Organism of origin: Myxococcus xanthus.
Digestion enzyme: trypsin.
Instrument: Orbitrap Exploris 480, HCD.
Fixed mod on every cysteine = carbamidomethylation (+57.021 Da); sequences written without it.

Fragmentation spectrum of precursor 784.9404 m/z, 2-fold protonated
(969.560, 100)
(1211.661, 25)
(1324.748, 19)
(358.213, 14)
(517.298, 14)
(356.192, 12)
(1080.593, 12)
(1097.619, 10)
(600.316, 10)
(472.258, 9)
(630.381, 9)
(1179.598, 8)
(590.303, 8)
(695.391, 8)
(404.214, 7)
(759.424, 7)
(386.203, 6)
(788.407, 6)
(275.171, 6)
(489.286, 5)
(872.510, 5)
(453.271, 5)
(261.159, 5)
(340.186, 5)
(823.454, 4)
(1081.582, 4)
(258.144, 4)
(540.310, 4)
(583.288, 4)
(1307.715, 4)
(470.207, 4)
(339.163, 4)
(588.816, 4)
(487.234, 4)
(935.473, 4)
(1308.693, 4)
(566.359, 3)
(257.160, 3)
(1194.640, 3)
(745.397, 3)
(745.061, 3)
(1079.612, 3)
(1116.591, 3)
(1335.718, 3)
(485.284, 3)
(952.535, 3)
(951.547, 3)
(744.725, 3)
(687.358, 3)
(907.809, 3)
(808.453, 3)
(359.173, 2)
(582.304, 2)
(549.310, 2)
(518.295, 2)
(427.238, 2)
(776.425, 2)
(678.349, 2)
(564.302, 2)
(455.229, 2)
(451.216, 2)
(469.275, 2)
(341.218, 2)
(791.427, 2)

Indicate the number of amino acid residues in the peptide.
Residue count: 13.

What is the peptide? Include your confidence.
MILNQPLEILEQK (prob. 99%)

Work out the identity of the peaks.
969.560: y8
1211.661: y10
1324.748: y11
358.213: b3
517.298: y4
356.192: LNQ internal
1080.593: y9-NH3
1097.619: y9
600.316: b5
472.258: b4
630.381: y5
404.214: y3
759.424: y6
386.203: y3-H2O
275.171: y2
872.510: y7
453.271: PLEI internal
340.186: PLE internal
258.144: y2-NH3
540.310: y9-H2O^2
583.288: b5-NH3
1307.715: y11-NH3
257.160: y2-H2O
1194.640: y10-NH3
1079.612: y9-H2O
485.284: y8^2
952.535: y8-NH3
951.547: y8-H2O
582.304: b5-H2O
549.310: y9^2
776.425: precursor-NH3^2
455.229: b4-NH3
469.275: ILNQ internal
341.218: ILN internal

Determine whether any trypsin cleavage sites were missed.
No site was missed.

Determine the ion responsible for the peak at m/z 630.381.
The ion observed at m/z 630.381 is y5. It represents the last 5 residues (ILEQK), charge 1+.